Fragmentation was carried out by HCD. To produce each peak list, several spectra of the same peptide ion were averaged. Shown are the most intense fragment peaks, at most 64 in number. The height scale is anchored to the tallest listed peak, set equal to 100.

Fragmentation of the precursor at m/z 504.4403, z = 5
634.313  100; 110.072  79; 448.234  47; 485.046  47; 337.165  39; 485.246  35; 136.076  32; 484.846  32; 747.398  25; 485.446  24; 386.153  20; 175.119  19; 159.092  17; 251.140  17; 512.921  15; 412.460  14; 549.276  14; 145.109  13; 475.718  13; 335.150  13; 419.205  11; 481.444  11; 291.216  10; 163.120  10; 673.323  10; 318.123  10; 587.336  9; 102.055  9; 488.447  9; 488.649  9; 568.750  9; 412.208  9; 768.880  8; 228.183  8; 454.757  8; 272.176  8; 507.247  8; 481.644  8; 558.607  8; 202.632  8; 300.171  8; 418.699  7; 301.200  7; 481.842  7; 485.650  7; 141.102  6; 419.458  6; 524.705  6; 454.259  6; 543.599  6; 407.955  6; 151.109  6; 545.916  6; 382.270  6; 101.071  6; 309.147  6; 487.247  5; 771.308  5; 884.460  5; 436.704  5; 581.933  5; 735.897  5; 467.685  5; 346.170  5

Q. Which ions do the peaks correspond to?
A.
101.071	immonium Q
102.055	immonium E
110.072	immonium H
136.076	immonium Y
145.109	cleaved tag
151.109	b_1++
159.092	immonium W
175.119	y_1+
251.140	b_3-H3PO4++
272.176	internal-IW-CO
300.171	internal-IW
309.147	y_4-NH3++
318.123	y_2-NH3+
335.150	y_2+
337.165	b_5-H3PO4++
386.153	b_5++
418.699	b_6-H3PO4++
448.234	y_3+
467.685	b_6++
475.718	b_7-H3PO4++
484.846	precursor-H3PO4^5
485.046	precursor-H3PO4^5 13C
485.246	precursor-H3PO4^5 13C2
485.446	precursor-H3PO4^5 13C3
524.705	b_7++
568.750	b_9-H3PO4++
587.336	internal-GEQK(+144.10)
634.313	y_4+
673.323	b_5-H3PO4+
735.897	y_10++
747.398	y_5+
768.880	b_11-H3PO4++
884.460	y_6+

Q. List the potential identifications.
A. (+144.10)-RMS(+79.97)GDYNGEQK(+144.10)HIWLC(+57.02)R (confidence 0.99)

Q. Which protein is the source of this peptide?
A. Inactive phospholipase C-like protein 1 (Plcl1, Q3USB7), residues 568 to 584.

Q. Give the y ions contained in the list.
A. y1, y2, y3, y4, y5, y6 and y10.

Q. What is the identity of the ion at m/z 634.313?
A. Assignment for m/z 634.313: y_4+, i.e. the last 4 residues (WLCR), charge 1+.

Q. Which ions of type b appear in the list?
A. b1, b5, b6 and b7.